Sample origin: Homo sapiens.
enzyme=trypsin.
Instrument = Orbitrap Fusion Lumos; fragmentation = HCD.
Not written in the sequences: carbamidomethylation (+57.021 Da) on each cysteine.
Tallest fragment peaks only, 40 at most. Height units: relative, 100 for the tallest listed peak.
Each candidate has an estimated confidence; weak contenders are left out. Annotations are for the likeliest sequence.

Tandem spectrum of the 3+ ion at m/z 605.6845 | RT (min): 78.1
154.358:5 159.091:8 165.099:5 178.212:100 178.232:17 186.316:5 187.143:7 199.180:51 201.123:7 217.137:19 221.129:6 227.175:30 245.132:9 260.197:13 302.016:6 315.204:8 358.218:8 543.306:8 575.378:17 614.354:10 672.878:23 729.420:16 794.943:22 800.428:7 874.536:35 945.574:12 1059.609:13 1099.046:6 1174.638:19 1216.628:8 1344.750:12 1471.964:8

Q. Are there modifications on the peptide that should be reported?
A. Yes, list a diglycine remnant of ubiquitin on K11.

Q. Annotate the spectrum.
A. y3++ (187.143), a2 (199.180), LM-CO internal (217.137), b2 (227.175), LM internal (245.132), y2 (260.197), b3 (358.218), y5 (575.378), y12++ (672.878), y13++ (729.420), y14++ (794.943), y7 (874.536), y8 (945.574), y9 (1059.609), y10 (1174.638), y12 (1344.750)

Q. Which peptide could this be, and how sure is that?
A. LLMLGLDNAGK(+114.04)TTILK (confidence 99%)

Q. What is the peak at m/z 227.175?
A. The peak at m/z 227.175 belongs to b2, i.e. the first 2 residues (LL), charge 1+.